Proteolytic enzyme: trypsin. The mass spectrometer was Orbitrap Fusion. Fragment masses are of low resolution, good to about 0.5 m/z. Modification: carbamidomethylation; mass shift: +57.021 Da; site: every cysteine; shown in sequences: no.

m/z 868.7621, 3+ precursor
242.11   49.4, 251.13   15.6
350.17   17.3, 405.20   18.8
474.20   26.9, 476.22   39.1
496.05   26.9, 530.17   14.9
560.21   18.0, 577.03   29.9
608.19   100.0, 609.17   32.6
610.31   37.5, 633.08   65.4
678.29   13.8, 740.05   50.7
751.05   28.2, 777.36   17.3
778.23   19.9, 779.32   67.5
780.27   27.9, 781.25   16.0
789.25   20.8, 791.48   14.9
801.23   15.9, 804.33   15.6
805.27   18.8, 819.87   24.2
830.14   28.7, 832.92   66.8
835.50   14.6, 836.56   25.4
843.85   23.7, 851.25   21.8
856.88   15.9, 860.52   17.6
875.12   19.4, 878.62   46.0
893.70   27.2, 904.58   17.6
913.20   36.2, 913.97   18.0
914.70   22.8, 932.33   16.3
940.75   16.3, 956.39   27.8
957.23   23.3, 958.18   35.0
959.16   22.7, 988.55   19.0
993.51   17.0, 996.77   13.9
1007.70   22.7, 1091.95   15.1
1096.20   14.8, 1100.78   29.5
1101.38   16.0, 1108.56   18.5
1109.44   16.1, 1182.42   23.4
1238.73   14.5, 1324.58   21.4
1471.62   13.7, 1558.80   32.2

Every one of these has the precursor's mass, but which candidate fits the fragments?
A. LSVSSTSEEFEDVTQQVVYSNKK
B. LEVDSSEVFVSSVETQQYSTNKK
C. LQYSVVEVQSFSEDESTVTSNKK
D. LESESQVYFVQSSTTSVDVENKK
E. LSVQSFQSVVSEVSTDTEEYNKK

Candidate C. The counts of b and y ions that match are 4 for A, 3 for B, 18 for C, 1 for D and 1 for E.

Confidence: secure
Annotated peaks: 476.22 [y4]; 777.36 [y7]; 993.51 [y9]; 1108.56 [y10]; 1324.58 [y12]; 1471.62 [y13]; 1558.80 [y14]; 843.85 [y15++]; 893.70 [y16++]; 958.18 [y17++]; 1007.70 [y18++]; 1100.78 [y20++]; 1182.42 [y21++]; 242.11 [b2]; 405.20 [b3]; 914.70 [b16++]; 560.21 [y5-NH3]; 474.20 [b4-H2O]; 740.05 [b13-H2O++]; 1109.44 [y10 13C]